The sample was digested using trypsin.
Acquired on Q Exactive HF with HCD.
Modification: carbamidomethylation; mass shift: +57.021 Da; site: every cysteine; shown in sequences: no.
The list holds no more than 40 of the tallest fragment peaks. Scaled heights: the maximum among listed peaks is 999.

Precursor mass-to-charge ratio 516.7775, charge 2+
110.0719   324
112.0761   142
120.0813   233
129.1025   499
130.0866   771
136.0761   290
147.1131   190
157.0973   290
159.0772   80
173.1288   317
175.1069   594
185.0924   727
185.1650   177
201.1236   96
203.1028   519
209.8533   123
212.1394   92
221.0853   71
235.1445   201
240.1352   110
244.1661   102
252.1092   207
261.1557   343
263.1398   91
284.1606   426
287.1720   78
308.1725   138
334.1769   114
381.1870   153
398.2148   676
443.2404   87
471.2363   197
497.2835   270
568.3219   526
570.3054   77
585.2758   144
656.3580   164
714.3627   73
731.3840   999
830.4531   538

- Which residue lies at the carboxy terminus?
  K = lysine.

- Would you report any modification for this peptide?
  No, nothing to report.

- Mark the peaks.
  {"y1": 147.1131, "y2": 261.1557, "y3": 398.2148, "y4": 497.2835, "y5": 568.3219, "y6": 731.3840, "y7": 830.4531, "b2": 203.1028, "y1-H2O": 129.1025, "y1-NH3": 130.0866, "y3-NH3": 381.1870, "y6-NH3": 714.3627, "b2-H2O": 185.0924, "b3-H2O": 284.1606, "a2": 175.1069, "int. TV-CO": 173.1288, "int. TV": 201.1236, "int. VY-CO": 235.1445, "int. HN": 252.1092, "int. VY": 263.1398, "int. AVH": 308.1725, "int. VYA": 334.1769, "int. YAVH": 471.2363, "imm(H)": 110.0719, "imm(Y)": 136.0761}

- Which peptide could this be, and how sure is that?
  TTVYAVHNK
How sure: secure

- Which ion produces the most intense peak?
  The peak at m/z 731.3840 is the ion y6, which here means the last 6 residues (YAVHNK), charge 1+.

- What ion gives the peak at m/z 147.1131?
  m/z 147.1131 represents y1, namely the last residue (K), charge 1+.

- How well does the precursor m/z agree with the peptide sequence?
  From the calculated m/z, 516.7773, an error of +0.4 ppm follows.

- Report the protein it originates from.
  ATPase (CD630_30390, Q184M7), residues 81 to 89.